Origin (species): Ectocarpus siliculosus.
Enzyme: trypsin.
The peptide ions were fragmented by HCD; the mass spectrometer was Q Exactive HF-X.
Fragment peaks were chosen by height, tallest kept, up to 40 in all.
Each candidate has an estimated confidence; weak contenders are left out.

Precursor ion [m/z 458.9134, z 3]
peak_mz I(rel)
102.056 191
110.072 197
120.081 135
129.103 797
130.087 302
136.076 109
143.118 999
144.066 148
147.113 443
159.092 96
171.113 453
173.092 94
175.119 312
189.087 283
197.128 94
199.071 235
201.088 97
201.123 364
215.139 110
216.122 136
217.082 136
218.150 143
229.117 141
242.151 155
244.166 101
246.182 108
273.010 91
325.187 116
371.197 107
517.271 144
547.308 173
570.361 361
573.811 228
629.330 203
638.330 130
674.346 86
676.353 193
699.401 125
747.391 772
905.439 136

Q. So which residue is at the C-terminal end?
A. Lysine, symbol K.

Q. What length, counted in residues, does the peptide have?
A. The peptide is 11 residues long.

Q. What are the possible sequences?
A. VELKDKDDWVK
Estimated confidence: near certain, 99%

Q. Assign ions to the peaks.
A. 102.056 Imm-E, 129.103 y1-H2O, 130.087 y1-NH3, 147.113 y1, 159.092 Imm-W, 201.123 a2, 229.117 b2, 246.182 y2, 517.271 y8^2, 573.811 y9^2, 629.330 y10-H2O^2, 638.330 y10^2, 905.439 y7

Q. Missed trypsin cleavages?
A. Cleavage was missed after K4 and K6, for a total of 2.

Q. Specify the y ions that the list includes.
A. y1, y2, y7, y8, y9 and y10.

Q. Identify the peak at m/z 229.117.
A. The ion at m/z 229.117 is b2, corresponding to the first 2 residues (VE), charge 1+.

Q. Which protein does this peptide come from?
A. Aminopeptidase (Esi_0366_0009, D7FZE5), residues 539 to 549.